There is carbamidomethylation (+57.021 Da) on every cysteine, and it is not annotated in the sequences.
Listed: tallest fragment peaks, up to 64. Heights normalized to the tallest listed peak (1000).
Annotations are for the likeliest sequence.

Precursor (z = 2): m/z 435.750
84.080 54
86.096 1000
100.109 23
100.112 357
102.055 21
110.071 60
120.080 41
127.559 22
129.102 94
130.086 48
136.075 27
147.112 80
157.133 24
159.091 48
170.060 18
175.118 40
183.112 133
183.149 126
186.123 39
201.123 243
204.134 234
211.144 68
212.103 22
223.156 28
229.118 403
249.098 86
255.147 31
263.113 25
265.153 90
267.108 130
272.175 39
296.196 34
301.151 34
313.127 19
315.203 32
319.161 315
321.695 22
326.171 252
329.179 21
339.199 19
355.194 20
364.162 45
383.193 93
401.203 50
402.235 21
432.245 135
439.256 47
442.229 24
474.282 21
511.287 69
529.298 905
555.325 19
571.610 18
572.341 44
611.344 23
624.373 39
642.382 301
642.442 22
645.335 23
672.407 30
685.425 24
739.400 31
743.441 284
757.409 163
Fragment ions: 86.096: imm L/I; 529.298: y5; 229.118: b2; 319.161: y3; 642.382: y6; 326.171: internal DLP; 201.123: a2; 204.134: y2; 757.409: y7; 432.245: y4; 183.149: internal LP-CO; 129.102: y1-H2O; 383.193: internal PLDG; 265.153: y5(2+); 147.112: y1; 511.287: y5-H2O; 211.144: internal LP; 84.080: imm K-NH3; 130.086: y1-NH3; 439.256: b4; 186.123: y2-H2O; 624.373: y6-H2O; 301.151: y3-H2O; 739.400: y7-H2O; 321.695: y6(2+)
Candidate sequences:
1) LDLPLDGK: 99%
Formula: C39H67N9O13
Share of listed intensity explained: 71%
Bonds covered: 7 of 7
Neutral mass: 869.485 Da
Order not shown by the fragments: none
Probable second peptide in the scan: WLGLSPAK (2+, m/z 436.25): 315.203: y3; 402.235: y4; 572.341: y6; 685.425: y7

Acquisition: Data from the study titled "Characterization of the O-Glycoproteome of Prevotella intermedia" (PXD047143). The sample analysed here came from Prevotella intermedia ATCC 25611 = DSM 20706. Experimental condition: strain: ATCC 25611. The digesting enzyme was trypsin. The experiment used Orbitrap Fusion Lumos as its mass spectrometer.